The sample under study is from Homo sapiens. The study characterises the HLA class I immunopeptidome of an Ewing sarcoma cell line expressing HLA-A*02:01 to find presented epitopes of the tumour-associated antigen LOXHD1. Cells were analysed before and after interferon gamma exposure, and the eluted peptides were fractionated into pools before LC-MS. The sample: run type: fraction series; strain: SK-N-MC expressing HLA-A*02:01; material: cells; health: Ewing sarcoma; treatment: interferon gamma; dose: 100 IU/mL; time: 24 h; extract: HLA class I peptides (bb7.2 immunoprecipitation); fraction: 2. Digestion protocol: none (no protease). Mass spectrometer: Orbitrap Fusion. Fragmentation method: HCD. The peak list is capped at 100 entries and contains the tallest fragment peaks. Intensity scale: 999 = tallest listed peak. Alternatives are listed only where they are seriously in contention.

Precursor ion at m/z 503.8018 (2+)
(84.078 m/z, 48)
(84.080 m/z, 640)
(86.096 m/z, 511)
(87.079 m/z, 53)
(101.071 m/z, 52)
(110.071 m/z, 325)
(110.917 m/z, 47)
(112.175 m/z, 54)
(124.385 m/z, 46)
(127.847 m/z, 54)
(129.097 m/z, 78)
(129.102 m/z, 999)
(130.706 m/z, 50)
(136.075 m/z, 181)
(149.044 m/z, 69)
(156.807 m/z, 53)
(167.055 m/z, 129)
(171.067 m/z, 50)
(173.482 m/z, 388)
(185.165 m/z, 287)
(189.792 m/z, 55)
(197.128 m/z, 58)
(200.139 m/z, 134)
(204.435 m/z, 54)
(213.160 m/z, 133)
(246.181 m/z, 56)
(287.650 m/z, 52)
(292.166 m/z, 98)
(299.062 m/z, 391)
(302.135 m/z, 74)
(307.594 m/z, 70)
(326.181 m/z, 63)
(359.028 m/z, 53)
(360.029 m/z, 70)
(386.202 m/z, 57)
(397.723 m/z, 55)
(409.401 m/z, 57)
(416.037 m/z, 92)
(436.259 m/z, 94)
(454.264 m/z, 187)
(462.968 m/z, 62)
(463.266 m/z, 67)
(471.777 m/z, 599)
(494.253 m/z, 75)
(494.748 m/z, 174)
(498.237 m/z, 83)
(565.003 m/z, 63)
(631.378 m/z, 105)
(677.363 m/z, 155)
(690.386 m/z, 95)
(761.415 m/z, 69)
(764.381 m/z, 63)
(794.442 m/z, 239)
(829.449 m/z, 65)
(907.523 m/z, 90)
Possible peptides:
1. VLYKGEAKV (99%)
Molecular formula: C47H79N11O13
Backbone bonds with an ion: 5 of 8
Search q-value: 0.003
Protein match: Synaptobrevin homolog YKT6 (YKT6, O15498)
Protein positions: 8-16
Species: Homo sapiens
Neutral mass: 1005.589 Da
Order not fixed by the main ion series: K4-E6, K8-V9
Matched peaks: y2 246.181; y6 631.378; y7 794.442; y7(2+) 397.723; y8 907.523; y8(2+) 454.264; b2 213.160; b6 690.386; b7 761.415; b8-H2O(2+) 436.259; a2 185.165; int(KGEA) 386.202; immonium K-NH3 84.080; immonium L/I 86.096; immonium Y 136.075